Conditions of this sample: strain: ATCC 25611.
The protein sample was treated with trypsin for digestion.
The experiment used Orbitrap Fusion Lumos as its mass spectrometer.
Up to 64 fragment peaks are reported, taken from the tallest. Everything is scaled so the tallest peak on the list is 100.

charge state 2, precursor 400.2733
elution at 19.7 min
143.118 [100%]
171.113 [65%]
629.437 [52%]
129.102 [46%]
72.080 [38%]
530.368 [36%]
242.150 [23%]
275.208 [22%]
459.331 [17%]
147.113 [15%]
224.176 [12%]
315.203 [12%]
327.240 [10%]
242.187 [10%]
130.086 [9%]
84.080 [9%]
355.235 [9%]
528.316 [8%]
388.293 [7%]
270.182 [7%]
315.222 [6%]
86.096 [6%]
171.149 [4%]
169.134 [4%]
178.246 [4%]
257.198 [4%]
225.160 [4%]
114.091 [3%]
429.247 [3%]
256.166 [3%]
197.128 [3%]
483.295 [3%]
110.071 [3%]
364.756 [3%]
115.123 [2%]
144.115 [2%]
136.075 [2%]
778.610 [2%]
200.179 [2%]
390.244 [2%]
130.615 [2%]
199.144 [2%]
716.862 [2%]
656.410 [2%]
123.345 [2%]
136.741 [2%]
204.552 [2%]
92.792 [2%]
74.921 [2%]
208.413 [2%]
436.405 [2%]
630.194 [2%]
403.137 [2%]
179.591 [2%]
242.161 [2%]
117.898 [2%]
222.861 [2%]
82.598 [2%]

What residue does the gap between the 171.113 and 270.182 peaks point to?
Between the peaks lies a gap of 99.069, matching valine (V), for which the residue mass is 99.068.

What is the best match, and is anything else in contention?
{"AVVAAIKK": "firm"}

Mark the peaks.
143.118 a2 | 171.113 b2 | 629.437 y6 | 129.102 y1-H2O | 72.080 imm. V | 530.368 y5 | 242.150 int VAA | 275.208 y2 | 459.331 y4 | 147.113 y1 | 242.187 a3 | 130.086 y1-NH3 | 84.080 imm. K-NH3 | 355.235 int VAAI | 388.293 y3 | 270.182 b3 | 315.222 y6++ | 86.096 imm. L/I | 171.149 int VV-CO | 257.198 y2-H2O | 256.166 int AAI | 364.756 y7++ | 199.144 int VV

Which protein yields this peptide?
Elongation factor Ts (tsf, A0AAD1BI84), residues 224 to 231.

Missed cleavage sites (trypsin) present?
1: after K7.

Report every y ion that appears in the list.
y1, y2, y3, y4, y5, y6 and y7.